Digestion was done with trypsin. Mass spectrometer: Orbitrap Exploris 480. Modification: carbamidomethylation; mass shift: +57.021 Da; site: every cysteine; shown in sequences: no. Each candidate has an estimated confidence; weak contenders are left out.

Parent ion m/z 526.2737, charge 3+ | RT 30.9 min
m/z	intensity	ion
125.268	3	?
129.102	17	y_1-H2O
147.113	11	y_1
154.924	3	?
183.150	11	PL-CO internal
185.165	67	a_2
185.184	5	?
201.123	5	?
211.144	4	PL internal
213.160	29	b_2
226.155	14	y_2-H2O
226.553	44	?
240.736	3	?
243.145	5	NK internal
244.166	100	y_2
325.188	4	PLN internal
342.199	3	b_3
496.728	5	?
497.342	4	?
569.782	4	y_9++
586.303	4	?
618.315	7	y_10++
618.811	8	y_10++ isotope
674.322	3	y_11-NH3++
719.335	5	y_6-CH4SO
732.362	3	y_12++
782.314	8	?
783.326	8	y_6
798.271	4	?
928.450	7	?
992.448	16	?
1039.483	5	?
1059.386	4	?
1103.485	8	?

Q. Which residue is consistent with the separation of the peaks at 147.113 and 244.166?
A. The interval measures 97.053 and matches proline (P), residue mass 97.053.

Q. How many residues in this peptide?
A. 13 residues in total.

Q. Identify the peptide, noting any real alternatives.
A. IVEPLNKYM(ox)NDPK
Assignment confidence: 0.99
Next best: none close

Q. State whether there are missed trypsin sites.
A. 1 missed: after K7.

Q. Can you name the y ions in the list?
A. y1, y2, y6, y9, y10 and y12.

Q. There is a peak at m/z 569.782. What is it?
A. Ion: y_9++. m/z: 569.782. Corresponds to the last 9 residues (LNKYMNDPK), charge 2+.

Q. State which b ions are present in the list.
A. b2 and b3.